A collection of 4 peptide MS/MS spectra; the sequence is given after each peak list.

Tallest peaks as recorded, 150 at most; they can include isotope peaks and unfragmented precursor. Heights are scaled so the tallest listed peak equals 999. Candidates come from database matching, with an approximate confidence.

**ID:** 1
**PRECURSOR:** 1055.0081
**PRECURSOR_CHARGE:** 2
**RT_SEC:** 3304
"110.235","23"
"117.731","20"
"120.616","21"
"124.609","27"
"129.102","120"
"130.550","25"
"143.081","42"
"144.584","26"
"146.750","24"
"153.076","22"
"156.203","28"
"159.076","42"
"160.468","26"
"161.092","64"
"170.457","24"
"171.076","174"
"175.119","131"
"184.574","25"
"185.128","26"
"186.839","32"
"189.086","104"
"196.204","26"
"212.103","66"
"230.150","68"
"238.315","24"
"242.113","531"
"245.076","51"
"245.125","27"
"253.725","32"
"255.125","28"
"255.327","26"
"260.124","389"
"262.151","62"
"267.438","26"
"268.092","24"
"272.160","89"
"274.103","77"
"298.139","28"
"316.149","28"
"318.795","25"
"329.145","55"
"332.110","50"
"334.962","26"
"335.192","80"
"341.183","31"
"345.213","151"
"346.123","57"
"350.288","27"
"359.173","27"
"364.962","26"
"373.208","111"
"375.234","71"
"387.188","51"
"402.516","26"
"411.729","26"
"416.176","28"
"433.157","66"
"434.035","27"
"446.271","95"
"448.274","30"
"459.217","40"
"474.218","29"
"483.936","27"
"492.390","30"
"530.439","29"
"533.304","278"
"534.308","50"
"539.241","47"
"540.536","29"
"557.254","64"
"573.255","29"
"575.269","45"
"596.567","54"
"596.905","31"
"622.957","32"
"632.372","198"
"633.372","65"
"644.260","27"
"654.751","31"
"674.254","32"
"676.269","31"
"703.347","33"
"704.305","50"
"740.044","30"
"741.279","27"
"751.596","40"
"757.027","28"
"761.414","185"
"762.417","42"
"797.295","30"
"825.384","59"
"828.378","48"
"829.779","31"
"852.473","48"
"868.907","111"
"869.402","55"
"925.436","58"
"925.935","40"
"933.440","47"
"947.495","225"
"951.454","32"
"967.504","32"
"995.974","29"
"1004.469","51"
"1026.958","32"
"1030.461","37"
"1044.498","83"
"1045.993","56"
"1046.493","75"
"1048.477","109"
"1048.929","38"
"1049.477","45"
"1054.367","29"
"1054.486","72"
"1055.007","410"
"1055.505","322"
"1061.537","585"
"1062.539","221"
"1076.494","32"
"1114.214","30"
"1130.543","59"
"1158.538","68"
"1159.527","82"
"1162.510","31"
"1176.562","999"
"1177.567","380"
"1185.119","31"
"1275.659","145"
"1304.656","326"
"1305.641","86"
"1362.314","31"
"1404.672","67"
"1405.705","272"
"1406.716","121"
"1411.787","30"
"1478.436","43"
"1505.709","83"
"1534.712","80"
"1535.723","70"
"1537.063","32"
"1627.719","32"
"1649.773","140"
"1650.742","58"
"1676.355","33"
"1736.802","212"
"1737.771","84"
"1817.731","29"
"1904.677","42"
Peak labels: 159.08: internal-SA | 161.09: a2 | 171.08: b2-H2O | 175.12: y1 | 185.13: internal-AL | 189.09: b2 | 230.15: internal-TK | 242.11: b3-H2O | 245.08: internal-DE | 245.13: y2-NH3 | 260.12: b3 | 262.15: y2 | 272.16: internal-SAL | 298.14: internal-LSD-H2O | 316.15: internal-LSD | 332.11: internal-SDE | 345.21: a4 | 346.12: internal-DET | 373.21: b4 | 375.23: y3 | 387.19: internal-ALSD | 433.16: internal-SDET | 446.27: y4 | 459.22: internal-TKN(deam)N | 474.22: internal-DETK | 533.30: y5 | 534.31: y5 iso1 | 557.25: b6-H2O | 573.26: b11-NH3++ | 575.27: b6 | 632.37: y6 | 633.37: y6 iso1 | 704.31: b7 | 761.41: y7 | 762.42: y7 iso1 | 825.38: y14++ | 868.91: y15++ | 869.40: y15++ iso1 | 947.50: y8 | 995.97: y18-NH3++ | 1030.46: b10-H2O | 1044.50: y9-NH3 | 1045.99: p-H2O++ | 1046.49: p-H2O++ iso1 | 1048.48: b10 | 1049.48: b10 iso1 | 1055.01: p++ | 1055.51: p++ iso1 | 1061.54: y9 | 1062.54: y9 iso1 | 1159.53: y10-NH3 | 1162.51: b11 | 1176.56: y10 | 1177.57: y10 iso1 | 1304.66: y11 | 1405.71: y12 | 1406.72: y12 iso1 | 1649.77: y14 | 1736.80: y15
Peptide call: TSALSDETKN(deam)NWEVSALSR (confident, 99%)
Modifications: deamidation on N10
Intensity explained: 71%
Bonds covered: 17 of 18

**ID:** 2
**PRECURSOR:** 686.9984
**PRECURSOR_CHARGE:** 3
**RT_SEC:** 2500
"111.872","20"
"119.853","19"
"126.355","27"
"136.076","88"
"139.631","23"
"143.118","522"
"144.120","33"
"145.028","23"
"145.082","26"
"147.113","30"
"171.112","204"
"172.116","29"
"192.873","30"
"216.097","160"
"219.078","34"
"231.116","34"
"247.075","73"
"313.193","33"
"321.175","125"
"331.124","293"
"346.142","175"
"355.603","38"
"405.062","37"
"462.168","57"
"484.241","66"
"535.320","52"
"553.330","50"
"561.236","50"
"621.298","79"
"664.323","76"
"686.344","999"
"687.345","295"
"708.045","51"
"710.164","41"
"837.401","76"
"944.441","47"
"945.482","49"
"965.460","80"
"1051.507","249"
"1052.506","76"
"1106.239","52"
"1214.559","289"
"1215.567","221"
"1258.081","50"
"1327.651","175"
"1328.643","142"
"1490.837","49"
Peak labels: 136.08: Imm-Y | 143.12: a2 | 144.12: a2 iso1 | 147.11: y1 | 171.11: b2 | 172.12: b2 iso1 | 216.10: internal-SQ | 219.08: internal-DM-CO | 231.12: internal-MV | 247.08: internal-DM | 321.18: y3 | 331.12: internal-SQD | 346.14: internal-DMV | 484.24: y4 | 621.30: y5 | 664.32: y11++ | 944.44: y16++ | 1051.51: y9 | 1052.51: y9 iso1 | 1214.56: y10 | 1215.57: y10 iso1 | 1327.65: y11 | 1328.64: y11 iso1
Peptide call: AVSQDMVIYSTEIHYSSK as its M+1 isotope (fairly confident, 90%)
Modifications: none
Intensity explained: 59%
Bonds covered: 8 of 17

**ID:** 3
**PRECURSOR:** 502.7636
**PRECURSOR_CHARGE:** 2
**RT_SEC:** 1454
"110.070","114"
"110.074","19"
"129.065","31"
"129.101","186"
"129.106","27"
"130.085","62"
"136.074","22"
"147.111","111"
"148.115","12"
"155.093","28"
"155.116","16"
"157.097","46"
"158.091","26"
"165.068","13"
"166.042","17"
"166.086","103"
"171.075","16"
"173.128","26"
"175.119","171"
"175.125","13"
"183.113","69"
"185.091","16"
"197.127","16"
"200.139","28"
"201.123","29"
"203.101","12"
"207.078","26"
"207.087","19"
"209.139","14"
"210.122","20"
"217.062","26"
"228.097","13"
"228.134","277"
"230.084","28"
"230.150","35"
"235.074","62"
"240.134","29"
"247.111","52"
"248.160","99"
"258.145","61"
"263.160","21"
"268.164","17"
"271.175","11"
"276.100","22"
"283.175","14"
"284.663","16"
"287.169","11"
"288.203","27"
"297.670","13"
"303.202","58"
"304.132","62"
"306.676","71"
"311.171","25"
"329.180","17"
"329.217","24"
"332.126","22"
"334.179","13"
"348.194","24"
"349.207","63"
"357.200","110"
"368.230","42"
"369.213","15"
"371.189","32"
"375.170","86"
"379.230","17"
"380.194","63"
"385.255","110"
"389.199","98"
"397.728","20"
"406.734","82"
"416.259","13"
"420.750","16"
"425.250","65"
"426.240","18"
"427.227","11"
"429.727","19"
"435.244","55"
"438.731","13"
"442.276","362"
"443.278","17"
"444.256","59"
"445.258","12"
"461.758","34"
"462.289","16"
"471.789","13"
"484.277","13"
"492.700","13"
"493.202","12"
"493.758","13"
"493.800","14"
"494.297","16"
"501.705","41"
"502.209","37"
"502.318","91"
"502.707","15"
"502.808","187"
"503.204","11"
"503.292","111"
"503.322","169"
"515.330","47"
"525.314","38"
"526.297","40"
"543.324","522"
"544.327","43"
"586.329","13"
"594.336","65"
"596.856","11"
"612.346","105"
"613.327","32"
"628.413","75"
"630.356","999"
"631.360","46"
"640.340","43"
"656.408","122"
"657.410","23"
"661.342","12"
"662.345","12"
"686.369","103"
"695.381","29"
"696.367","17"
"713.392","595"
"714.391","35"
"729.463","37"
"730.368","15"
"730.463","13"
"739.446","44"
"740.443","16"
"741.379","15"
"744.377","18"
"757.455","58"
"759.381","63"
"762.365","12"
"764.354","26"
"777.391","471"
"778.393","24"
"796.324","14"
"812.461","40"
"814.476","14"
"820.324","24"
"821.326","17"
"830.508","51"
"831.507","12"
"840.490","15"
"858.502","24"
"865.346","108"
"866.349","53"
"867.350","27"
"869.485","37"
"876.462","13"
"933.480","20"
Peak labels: 129.07: b2 | 129.10: internal-GV-CO | 157.10: internal-GV | 158.09: y1-NH3 | 175.12: y1 | 200.14: a3 | 207.08: internal-M(ox)S-CO | 210.12: b3-H2O | 217.06: internal-M(ox)S-H2O | 228.13: b3 | 235.07: internal-M(ox)S | 247.11: internal-VM(ox) | 263.16: y5-H2O++ | 268.16: internal-GPI | 271.18: y2-NH3 | 288.20: y2 | 304.13: internal-GVM(ox) | 306.68: y6-H2O++ | 311.17: b4-CH4SO | 357.20: y7-CH4SO++ | 368.23: y3-NH3 | 369.21: internal-TGPI | 375.17: b4 | 380.19: y7-H2O++ | 385.26: y3 | 389.20: y7++ | 406.73: y8-CH4SO++ | 425.25: y4-NH3 | 429.73: y8-H2O++ | 438.73: y8++ | 442.28: y4 | 443.28: y4 iso1 | 493.76: p-H2O++ | 525.31: y5-H2O | 526.30: y5-NH3 | 543.32: y5 | 544.33: y5 iso1 | 612.35: y6-H2O | 613.33: y6-NH3 | 630.36: y6 | 631.36: y6 iso1 | 713.39: y7-CH4SO | 714.39: y7-CH4SO iso1 | 759.38: y7-H2O | 777.39: y7 | 778.39: y7 iso1 | 812.46: y8-CH4SO | 869.49: y9-CH4SO | 876.46: y8 | 933.48: y9
Peptide call: AGVM(ox)STGPIR (confident, 99%)
Modifications: oxidation on M4
Intensity explained: 60%
Bonds covered: 9 of 9

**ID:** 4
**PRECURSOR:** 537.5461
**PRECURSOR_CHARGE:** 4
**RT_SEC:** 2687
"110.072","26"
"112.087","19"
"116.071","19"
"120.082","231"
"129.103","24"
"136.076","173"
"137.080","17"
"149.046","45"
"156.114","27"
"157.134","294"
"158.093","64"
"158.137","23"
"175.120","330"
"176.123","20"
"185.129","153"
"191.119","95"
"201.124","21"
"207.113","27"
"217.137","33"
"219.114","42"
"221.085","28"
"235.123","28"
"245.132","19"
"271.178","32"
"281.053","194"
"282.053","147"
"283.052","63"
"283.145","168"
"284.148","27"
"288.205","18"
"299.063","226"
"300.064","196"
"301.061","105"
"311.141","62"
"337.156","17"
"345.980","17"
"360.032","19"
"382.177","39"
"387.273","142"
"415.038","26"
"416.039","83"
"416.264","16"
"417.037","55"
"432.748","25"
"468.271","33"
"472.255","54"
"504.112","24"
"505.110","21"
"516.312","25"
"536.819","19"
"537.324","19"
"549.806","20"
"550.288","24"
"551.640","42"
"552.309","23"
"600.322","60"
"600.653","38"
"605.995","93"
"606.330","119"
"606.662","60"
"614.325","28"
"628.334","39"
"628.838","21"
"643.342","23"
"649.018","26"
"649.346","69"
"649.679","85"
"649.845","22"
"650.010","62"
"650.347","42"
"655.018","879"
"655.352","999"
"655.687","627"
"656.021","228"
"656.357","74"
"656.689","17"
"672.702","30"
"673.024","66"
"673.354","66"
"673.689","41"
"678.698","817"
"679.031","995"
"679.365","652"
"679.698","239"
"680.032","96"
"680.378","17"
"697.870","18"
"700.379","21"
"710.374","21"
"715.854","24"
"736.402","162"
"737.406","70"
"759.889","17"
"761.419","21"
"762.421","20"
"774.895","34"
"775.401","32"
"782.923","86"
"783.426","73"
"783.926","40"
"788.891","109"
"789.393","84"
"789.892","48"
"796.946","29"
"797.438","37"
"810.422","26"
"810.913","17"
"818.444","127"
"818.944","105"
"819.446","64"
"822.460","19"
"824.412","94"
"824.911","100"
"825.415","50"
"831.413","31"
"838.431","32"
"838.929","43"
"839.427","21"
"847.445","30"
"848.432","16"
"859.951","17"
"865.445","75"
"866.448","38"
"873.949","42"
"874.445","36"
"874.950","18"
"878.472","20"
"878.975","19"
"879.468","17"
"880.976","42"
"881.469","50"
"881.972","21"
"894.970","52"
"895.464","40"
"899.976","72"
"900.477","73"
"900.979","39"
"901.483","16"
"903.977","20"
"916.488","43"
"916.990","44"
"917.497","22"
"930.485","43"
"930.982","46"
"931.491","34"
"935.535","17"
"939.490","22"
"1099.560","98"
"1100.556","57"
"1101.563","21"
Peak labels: 110.07: Imm-H | 112.09: Imm-R-NH3 | 120.08: Imm-F | 136.08: Imm-Y | 137.08: Imm-Y iso1 | 157.13: a2 | 158.09: y1-NH3 | 158.14: a2 iso1 | 175.12: y1 | 176.12: y1 iso1 | 185.13: b2 | 191.12: internal-AF-CO | 219.11: internal-AF | 271.18: y2-NH3 | 283.15: internal-FY-CO | 284.15: internal-FY-CO iso1 | 288.21: y2 | 311.14: internal-FY | 382.18: internal-AFY | 387.27: y3 | 516.31: y4 | 550.29: y9++ | 551.64: y14+++ | 606.00: y15+++ | 606.33: y15+++ iso1 | 606.66: y15+++ iso2 | 628.33: y10++ | 628.84: y10++ iso1 | 655.02: y16+++ | 655.35: y16+++ iso1 | 655.69: y16+++ iso2 | 656.02: y16+++ iso3 | 678.70: y17+++ | 679.03: y17+++ iso1 | 679.37: y17+++ iso2 | 679.70: y17+++ iso3 | 697.87: b12-NH3++ | 736.40: b7 | 737.41: b7 iso1 | 782.92: y13-NH3++ | 783.43: y13-NH3++ iso1 | 783.93: y13-NH3++ iso2 | 818.44: y14-NH3++ | 818.94: y14-NH3++ iso1 | 819.45: y14-NH3++ iso2 | 865.45: y7 | 866.45: y7 iso1 | 899.98: y15-NH3++ | 900.48: y15-NH3++ iso1 | 900.98: y15-NH3++ iso2 | 901.48: y15-NH3++ iso3 | 930.49: b16++ | 930.98: b16++ iso1 | 931.49: b16++ iso2 | 1099.56: y9 | 1100.56: y9 iso1 | 1101.56: y9 iso2
Peptide call: IAFYAGLRRPHEGYEVLR (confident, 99%)
Modifications: none
Intensity explained: 69%
Bonds covered: 12 of 17

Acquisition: Taxon: Homo sapiens. Peptides were generated by digestion with trypsin. Method used for fragmentation: HCD.